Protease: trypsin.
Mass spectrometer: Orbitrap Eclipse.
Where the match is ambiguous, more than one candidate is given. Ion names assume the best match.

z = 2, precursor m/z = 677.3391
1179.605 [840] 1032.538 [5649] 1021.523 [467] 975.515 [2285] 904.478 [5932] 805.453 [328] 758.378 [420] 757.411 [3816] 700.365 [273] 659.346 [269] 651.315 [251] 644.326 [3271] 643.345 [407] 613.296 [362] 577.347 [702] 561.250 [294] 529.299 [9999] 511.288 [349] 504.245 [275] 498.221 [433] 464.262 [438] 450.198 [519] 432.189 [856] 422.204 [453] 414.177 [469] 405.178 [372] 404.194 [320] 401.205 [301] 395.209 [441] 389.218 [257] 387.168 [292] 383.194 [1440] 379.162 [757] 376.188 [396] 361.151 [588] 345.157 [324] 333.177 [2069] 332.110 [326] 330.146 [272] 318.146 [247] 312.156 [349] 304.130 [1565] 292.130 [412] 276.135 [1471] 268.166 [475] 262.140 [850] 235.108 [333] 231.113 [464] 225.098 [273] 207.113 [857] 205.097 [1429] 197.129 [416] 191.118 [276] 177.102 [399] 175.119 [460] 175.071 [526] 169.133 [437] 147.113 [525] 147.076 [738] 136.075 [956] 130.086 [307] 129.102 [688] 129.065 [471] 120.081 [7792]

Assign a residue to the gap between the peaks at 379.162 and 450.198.
A gap of 71.036 fits alanine (A), residue mass 71.037.

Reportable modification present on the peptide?
No, none to report.

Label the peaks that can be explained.
imm(F) (120.08) | int. GA (129.07) | y1-H2O (129.10) | y1-NH3 (130.09) | a2 (147.08) | y1 (147.11) | int. PV-CO (169.13) | b2 (175.07) | int. FG-CO (177.10) | int. PV (197.13) | int. FG (205.10) | int. SF-CO (207.11) | int. SF (235.11) | y2 (262.14) | int. PVA (268.17) | int. FGA (276.14) | int. SFG (292.13) | b3-H2O (304.13) | int. DPV (312.16) | y3 (333.18) | b4-H2O (361.15) | int. FLD (376.19) | b4 (379.16) | int. DPVA (383.19) | int. GAFL (389.22) | a5 (422.20) | b5-H2O (432.19) | b5 (450.20) | y5-H2O (511.29) | y5 (529.30) | y6 (644.33) | y7 (757.41) | y8 (904.48) | y9 (975.52) | y10 (1032.54) | y11 (1179.61)

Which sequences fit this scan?
SSFGAFLDPVADK (almost certain, 99%)

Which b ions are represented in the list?
b2, b4 and b5.

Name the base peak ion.
m/z 529.299 is assigned as y5, that is, the last 5 residues (PVADK), charge 1+.

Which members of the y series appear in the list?
y1, y2, y3, y5, y6, y7, y8, y9, y10 and y11.

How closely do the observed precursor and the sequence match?
m/z calculated: 677.3379. Resulting error: +1.8 ppm.